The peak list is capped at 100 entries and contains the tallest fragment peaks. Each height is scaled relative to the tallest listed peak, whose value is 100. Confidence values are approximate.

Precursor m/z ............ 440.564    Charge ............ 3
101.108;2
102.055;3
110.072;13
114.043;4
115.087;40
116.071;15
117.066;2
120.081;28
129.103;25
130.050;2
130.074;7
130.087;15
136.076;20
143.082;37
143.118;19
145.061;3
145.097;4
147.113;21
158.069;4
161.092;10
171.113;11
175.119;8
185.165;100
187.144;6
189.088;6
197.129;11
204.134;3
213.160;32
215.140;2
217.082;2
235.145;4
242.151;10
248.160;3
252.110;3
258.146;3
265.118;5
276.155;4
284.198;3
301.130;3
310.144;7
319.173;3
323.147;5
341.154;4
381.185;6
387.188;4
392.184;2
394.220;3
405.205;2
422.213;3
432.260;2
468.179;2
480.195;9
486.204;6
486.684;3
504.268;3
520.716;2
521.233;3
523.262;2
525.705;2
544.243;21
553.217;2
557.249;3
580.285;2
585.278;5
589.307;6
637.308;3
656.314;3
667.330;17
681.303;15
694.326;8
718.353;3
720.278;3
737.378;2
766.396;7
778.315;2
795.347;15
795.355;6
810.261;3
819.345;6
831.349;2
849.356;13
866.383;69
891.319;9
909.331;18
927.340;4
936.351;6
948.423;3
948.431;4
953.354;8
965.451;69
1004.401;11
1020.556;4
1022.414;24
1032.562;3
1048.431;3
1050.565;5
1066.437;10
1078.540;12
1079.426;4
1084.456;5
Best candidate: AAVIVANHYAM(diox)K
Posterior probability: 90%
Chemical formula: C58H94N16O17S
Monoisotopic mass: 1318.6704 Da
Bond coverage: 10 of 11
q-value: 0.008
Precursor neutral mass: 1318.670 Da
Ion assignments:
147.113  y1
310.144  y2
381.185  y3
544.243  y4
681.303  y5
341.154  y5(2+)
795.347  y6
866.383  y7
965.451  y8
1078.540  y9
589.307  y10(2+)
143.082  b2
242.151  b3
129.103  y1-H2O
130.087  y1-NH3
778.315  y6-NH3
849.356  y7-NH3
948.423  y8-NH3
115.087  a2
143.118  internal AV-CO
171.113  internal AV
185.165  internal VI-CO
213.160  internal VI
252.110  internal NH
284.198  internal AVI
301.130  internal HY
323.147  internal ANH
422.213  internal VANH
101.108  immonium K
110.072  immonium H
136.076  immonium Y

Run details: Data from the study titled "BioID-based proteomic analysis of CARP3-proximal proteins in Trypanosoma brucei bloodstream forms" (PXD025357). Species sampled: Trypanosoma brucei. Experimental condition: material: cells; time: bloodstream form. Proteins were digested with trypsin. Acquired on Q Exactive. Charge deconvolution was applied to those fragments whose charge was readable.